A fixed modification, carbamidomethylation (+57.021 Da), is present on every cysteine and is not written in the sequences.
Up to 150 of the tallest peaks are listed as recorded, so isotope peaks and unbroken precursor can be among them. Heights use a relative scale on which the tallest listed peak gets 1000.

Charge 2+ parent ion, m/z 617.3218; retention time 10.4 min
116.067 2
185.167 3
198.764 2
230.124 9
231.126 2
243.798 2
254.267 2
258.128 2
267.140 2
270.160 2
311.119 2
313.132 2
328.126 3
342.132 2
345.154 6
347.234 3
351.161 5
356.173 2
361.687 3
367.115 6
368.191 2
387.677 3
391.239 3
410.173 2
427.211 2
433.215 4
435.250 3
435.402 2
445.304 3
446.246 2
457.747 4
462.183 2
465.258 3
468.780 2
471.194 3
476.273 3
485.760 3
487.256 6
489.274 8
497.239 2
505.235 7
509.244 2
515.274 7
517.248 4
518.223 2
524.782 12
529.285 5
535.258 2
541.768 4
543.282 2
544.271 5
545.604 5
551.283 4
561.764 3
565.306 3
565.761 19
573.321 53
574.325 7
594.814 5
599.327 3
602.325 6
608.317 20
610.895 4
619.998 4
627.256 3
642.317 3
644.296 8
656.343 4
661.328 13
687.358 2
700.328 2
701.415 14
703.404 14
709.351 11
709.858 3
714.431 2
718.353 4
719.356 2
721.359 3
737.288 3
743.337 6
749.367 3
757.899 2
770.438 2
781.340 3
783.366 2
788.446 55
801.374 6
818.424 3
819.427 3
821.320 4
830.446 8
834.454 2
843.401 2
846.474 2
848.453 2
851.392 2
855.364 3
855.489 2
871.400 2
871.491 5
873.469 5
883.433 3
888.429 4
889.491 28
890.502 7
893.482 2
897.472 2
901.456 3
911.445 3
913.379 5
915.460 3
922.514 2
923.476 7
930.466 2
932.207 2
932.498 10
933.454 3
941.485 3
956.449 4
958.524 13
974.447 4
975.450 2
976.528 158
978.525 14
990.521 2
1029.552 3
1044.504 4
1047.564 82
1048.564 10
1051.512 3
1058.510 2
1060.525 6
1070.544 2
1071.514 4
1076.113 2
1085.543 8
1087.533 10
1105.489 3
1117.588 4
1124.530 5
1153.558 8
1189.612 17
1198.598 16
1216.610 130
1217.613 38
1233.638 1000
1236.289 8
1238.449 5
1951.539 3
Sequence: WASTSKPESLK
Conf.: confident
Runners-up: none in contention
Calculated monoisotopic mass: 1232.6401 Da; Error: -9.0 ppm; Species: Periconia digitata; Precursor neutral mass: 1232.629 Da
Fragment assignments: [(230.12, "a2"), (231.13, "a2 isotope"), (345.15, "b3"), (476.27, "y4"), (515.27, "y10-H2O++"), (535.26, "b10-H2O++"), (544.27, "b10++"), (573.32, "y5"), (574.33, "y5 isotope"), (608.32, "prec-H2O++"), (644.30, "b6-NH3"), (661.33, "b6"), (701.42, "y6"), (770.44, "y7-H2O"), (788.45, "y7"), (871.49, "y8-H2O"), (889.49, "y8"), (890.50, "y8 isotope"), (956.45, "b9-H2O"), (958.52, "y9-H2O"), (974.45, "b9"), (975.45, "b9 isotope"), (976.53, "y9"), (1029.55, "y10-H2O"), (1047.56, "y10"), (1048.56, "y10 isotope"), (1087.53, "b10"), (1233.64, "prec")]

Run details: The biological material was derived from Periconia digitata. The sample: strain: Y3 (CNCM I-4278); material: mycelium. Protein cleavage by trypsin. The instrument used was timsTOF Pro.